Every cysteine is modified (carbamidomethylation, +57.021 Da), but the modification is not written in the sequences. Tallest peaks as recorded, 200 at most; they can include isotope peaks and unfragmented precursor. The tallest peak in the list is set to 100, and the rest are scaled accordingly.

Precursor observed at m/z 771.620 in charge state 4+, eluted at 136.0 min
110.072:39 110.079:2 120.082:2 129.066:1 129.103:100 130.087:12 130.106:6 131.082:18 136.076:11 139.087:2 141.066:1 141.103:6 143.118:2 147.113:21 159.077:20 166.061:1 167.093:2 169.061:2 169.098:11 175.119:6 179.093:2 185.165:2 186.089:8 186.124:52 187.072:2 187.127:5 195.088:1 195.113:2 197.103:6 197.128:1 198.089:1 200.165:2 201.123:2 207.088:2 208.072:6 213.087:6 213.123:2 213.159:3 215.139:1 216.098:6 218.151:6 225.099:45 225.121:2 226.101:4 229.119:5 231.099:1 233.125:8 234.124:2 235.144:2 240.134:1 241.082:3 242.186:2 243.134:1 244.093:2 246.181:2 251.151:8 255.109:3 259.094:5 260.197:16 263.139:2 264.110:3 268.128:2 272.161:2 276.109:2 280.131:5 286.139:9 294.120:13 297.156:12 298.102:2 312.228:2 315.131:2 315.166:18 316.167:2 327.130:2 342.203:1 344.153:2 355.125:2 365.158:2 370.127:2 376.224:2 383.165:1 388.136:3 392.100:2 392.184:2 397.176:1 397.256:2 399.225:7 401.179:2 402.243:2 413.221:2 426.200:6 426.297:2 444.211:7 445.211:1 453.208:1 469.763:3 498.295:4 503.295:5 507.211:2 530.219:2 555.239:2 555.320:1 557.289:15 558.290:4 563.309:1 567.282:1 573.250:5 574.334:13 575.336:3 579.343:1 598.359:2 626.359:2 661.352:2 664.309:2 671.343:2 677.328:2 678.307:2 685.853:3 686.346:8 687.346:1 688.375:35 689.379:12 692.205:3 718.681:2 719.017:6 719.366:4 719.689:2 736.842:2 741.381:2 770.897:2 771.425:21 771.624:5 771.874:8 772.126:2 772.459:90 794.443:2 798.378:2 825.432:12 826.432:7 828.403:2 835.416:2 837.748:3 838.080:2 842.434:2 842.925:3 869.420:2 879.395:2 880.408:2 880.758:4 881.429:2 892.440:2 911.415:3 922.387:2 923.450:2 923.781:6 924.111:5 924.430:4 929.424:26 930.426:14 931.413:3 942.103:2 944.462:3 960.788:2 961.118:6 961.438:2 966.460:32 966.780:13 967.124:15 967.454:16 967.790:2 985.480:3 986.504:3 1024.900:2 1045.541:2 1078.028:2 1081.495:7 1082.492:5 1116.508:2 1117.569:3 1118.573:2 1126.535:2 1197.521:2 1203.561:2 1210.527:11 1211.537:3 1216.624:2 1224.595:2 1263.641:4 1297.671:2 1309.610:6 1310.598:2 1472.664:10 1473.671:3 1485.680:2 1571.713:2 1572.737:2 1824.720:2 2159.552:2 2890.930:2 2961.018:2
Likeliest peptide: GKEEELQDVRDQLEQAQEERDCHLK with an M+1 precursor
Reliability: 90%
Formula: C125H204N40O49S | Monoisotopic mass: 3081.4422 Da | Explained intensity: 39% | Bonds covered: 13 of 24 | Taxon: Homo sapiens | Neutral mass: 3082.451 Da (M+1 peak)
Peak identities: 110.072 = imm H, 129.103 = y1-H2O, 130.087 = y1-NH3, 130.106 = y1-H2O isotope, 147.113 = y1, 169.098 = b2-NH3, 186.124 = b2, 187.127 = b2 isotope, 242.186 = y2-H2O, 260.197 = y2, 297.156 = b3-H2O, 315.166 = b3, 316.167 = b3 isotope, 370.127 = int EEE-H2O, 383.165 = int ERD-H2O, 388.136 = int EEE, 397.256 = y3, 401.179 = int ERD, 426.200 = b4-H2O, 444.211 = b4, 445.211 = b4 isotope, 530.219 = int EERD, 555.239 = b5-H2O, 557.289 = y4, 558.290 = y4 isotope, 573.250 = b5, 686.346 = b6, 687.346 = b6 isotope, 718.681 = y17^3+, 719.017 = y17^3+ isotope, 828.403 = y6, 835.416 = b14^2+, 880.408 = y21^3+, 892.440 = y14^2+, 911.415 = b8-H2O, 923.450 = y22^3+, 923.781 = y22^3+ isotope, 924.111 = y22^3+ 2nd isotope, 929.424 = b8, 930.426 = b8 isotope, 966.460 = y23^3+, 1126.535 = y18-NH3^2+, 1197.521 = y9-NH3

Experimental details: Source organism: Homo sapiens. Conditions of this sample: strain: HEK293T; material: cells; method: Q Exactive, data-dependent MS/MS. Protease for the digest: trypsin. Ions fragmented via HCD.